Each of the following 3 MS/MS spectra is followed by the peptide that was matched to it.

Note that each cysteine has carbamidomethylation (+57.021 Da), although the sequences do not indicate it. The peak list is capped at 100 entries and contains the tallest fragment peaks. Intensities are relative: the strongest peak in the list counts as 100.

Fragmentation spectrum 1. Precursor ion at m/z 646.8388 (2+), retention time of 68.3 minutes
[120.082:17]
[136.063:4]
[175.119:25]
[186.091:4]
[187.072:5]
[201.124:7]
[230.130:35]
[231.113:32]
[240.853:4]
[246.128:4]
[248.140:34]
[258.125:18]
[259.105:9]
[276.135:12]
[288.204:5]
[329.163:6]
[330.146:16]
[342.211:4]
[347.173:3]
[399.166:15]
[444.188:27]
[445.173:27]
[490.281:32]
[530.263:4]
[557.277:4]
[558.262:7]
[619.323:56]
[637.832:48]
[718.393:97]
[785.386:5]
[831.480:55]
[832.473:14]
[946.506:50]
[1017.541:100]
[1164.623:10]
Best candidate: QFADIVEMAIR
Assignment confidence: 99%
Taxon: Brucella abortus
Measured neutral mass: 1291.663 Da
Matched peaks: {"120.08": "Imm-F", "175.12": "y1", "187.07": "AD internal", "248.14": "a2", "258.13": "b2-H2O", "259.11": "b2-NH3", "276.14": "b2", "288.20": "y2", "329.16": "b3-H2O", "330.15": "b3-NH3", "342.21": "y3-NH3", "347.17": "b3", "444.19": "b4-H2O", "445.17": "b4-NH3", "490.28": "y4", "557.28": "b5-H2O", "558.26": "b5-NH3", "619.32": "y5", "637.83": "precursor-H2O++", "718.39": "y6", "785.39": "b7-H2O", "831.48": "y7", "946.51": "y8", "1017.54": "y9"}

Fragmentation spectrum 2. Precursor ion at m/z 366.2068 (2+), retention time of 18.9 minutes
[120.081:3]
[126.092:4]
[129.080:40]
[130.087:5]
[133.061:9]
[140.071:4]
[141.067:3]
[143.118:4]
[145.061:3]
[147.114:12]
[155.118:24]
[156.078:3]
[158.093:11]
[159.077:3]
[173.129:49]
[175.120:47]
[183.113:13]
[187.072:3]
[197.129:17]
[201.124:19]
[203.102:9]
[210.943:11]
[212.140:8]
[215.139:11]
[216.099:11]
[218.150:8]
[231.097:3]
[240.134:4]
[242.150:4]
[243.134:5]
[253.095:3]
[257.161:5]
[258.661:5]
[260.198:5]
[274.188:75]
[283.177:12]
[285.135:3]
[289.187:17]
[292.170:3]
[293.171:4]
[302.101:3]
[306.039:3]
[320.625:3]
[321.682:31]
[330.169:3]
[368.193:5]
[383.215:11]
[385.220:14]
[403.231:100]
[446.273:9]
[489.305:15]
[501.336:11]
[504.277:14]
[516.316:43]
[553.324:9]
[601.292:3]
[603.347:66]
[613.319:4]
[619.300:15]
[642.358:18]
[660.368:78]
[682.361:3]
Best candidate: AGSLEVR
Assignment confidence: 90%
Measured neutral mass: 730.399 Da
Matched peaks: {"145.06": "GS internal", "158.09": "y1-NH3", "173.13": "SL-CO internal", "175.12": "y1", "183.11": "SL-H2O internal", "201.12": "SL internal", "215.14": "LE-CO internal", "216.10": "b3", "243.13": "LE internal", "257.16": "y2-NH3", "258.66": "y4++", "274.19": "y2", "293.17": "y5-H2O++", "321.68": "y6-H2O++", "330.17": "SLE internal", "385.22": "y3-H2O", "403.23": "y3", "516.32": "y4", "603.35": "y5", "642.36": "y6-H2O", "660.37": "y6"}

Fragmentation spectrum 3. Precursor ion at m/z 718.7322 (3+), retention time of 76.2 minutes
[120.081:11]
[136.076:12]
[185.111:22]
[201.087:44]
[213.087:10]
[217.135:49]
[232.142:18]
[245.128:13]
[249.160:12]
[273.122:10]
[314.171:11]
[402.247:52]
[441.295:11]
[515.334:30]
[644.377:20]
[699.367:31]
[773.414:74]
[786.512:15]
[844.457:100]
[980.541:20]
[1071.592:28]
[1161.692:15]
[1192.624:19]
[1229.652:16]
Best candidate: EAIVQSALISANLAEEIGLGR
Assignment confidence: 99%
Taxon: Brucella abortus
Measured neutral mass: 2153.175 Da
Matched peaks: {"201.09": "b2", "232.14": "y2", "273.12": "SAN internal", "314.17": "b3", "402.25": "y4", "515.33": "y5", "644.38": "y6", "699.37": "b7", "773.41": "y7", "844.46": "y8", "1071.59": "y10", "1229.65": "y12"}

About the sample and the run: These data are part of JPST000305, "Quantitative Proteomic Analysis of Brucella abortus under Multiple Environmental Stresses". The sample was sourced from Brucella abortus. Cells were washed, sonicated in lysis buffer, then proteins were reduced, alkylated and trypsin-digested in solution. Nano-LC C18, 195 min gradient, Q Exactive HF, data-dependent top-15 HCD, label-free quantification with Proteome Discoverer/SEQUEST. Conditions of this sample: strain: 104-M; material: cells. Proteins were subjected to digestion with trypsin.